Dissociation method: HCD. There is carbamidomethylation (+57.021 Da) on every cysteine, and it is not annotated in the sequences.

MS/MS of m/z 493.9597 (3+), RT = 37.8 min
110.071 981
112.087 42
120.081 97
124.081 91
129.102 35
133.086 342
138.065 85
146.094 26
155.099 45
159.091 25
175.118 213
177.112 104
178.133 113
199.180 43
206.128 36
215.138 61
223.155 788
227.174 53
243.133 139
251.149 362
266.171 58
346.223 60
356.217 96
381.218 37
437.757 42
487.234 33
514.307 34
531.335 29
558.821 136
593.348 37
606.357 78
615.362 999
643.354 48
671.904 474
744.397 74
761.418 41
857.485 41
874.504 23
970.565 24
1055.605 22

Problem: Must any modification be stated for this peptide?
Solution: No, none to report.

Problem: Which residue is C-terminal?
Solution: It is arginine (R).

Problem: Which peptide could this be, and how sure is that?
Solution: HILELLTEVTRR
Confidence: almost certain, 99%
Lower-ranked matches: nothing close

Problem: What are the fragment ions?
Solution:
110.071 imm(H)
112.087 imm(R-NH3)
175.118 y(1)+
199.180 int(IL-CO)
215.138 int(LT)
223.155 a(2)+
227.174 int(IL)
243.133 int(LE)
251.149 b(2)+
266.171 y(4)++
346.223 b(3)-H2O+
356.217 int(ILE)
381.218 y(6)++
437.757 y(7)++
514.307 y(4)-NH3+
531.335 y(4)+
558.821 y(9)++
606.357 b(5)+
615.362 y(10)++
643.354 y(5)-NH3+
671.904 y(11)++
744.397 y(6)-NH3+
761.418 y(6)+
857.485 y(7)-NH3+
874.504 y(7)+
970.565 y(8)-NH3+

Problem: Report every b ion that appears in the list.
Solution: b2 and b5.